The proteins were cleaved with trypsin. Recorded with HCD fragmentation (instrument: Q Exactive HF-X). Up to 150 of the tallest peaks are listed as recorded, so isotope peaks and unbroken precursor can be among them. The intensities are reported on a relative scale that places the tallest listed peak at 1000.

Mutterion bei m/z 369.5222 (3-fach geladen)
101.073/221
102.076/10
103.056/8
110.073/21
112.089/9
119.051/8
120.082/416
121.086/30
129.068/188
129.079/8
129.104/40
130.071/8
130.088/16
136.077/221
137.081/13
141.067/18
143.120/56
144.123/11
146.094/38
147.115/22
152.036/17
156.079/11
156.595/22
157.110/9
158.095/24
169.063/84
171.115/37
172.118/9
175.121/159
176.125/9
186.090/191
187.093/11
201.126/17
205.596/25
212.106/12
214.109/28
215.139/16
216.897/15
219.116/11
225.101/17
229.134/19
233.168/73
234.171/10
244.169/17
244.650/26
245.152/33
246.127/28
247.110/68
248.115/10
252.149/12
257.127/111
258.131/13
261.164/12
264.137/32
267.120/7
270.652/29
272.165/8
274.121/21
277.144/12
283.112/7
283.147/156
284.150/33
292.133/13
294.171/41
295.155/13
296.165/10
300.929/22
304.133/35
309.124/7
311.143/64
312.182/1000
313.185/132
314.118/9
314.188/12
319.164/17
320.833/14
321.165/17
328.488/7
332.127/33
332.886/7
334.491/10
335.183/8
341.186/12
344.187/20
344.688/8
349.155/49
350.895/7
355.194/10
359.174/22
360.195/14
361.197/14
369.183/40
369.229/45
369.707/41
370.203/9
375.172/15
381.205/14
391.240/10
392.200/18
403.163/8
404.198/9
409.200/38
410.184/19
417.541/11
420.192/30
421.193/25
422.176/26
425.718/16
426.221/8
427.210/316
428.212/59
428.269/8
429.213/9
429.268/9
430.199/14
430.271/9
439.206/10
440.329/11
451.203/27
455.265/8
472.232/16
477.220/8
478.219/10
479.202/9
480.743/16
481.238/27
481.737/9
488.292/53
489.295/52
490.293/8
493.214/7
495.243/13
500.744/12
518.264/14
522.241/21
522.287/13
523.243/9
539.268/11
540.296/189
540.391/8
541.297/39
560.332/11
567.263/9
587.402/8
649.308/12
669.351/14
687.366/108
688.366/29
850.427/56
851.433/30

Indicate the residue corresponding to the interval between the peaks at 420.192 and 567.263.
The interval measures 147.071 and matches phenylalanine (F), residue mass 147.068.

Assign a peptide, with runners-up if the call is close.
AGQYFIN(+0.98)HR - 99%

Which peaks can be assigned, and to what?
m/z 175.121: y1
m/z 312.182: y2
m/z 156.595: y2^2
m/z 427.210: y3
m/z 214.109: y3^2
m/z 540.296: y4
m/z 270.652: y4^2
m/z 687.366: y5
m/z 344.187: y5^2
m/z 850.427: y6
m/z 425.718: y6^2
m/z 284.150: y6^3
m/z 518.264: y8^2
m/z 129.068: b2
m/z 257.127: b3
m/z 420.192: b4
m/z 567.263: b5
m/z 157.110: y1-H2O
m/z 158.095: y1-NH3
m/z 294.171: y2-H2O
m/z 295.155: y2-NH3
m/z 409.200: y3-H2O
m/z 410.184: y3-NH3
m/z 205.596: y3-NH3^2
m/z 522.287: y4-H2O
m/z 481.238: y7-NH3^2
m/z 403.163: b4-NH3
m/z 101.073: a2
m/z 229.134: a3
m/z 392.200: a4
m/z 539.268: a5
m/z 186.090: int. GQ
m/z 233.168: int. FI-CO
m/z 261.164: int. FI
m/z 264.137: int. QY-CO
m/z 283.147: int. YF-CO
m/z 292.133: int. QY
m/z 311.143: int. YF
m/z 349.155: int. GQY
m/z 439.206: int. QYF
m/z 110.073: immonium H
m/z 112.089: immonium R-NH3
m/z 120.082: immonium F
m/z 136.077: immonium Y
m/z 102.076: a2 M+1
m/z 121.086: immonium F M+1
m/z 130.071: b2 M+1
m/z 137.081: immonium Y M+1
m/z 176.125: y1 M+1
m/z 187.093: int. GQ M+1
m/z 234.171: int. FI-CO M+1
m/z 258.131: b3 M+1
m/z 313.185: y2 M+1
m/z 314.188: y2 M+2
m/z 344.688: y5^2 M+1
m/z 426.221: y6^2 M+1
m/z 428.212: y3 M+1
m/z 429.213: y3 M+2
m/z 481.737: y7-NH3^2 M+1
m/z 541.297: y4 M+1
m/z 688.366: y5 M+1
m/z 851.433: y6 M+1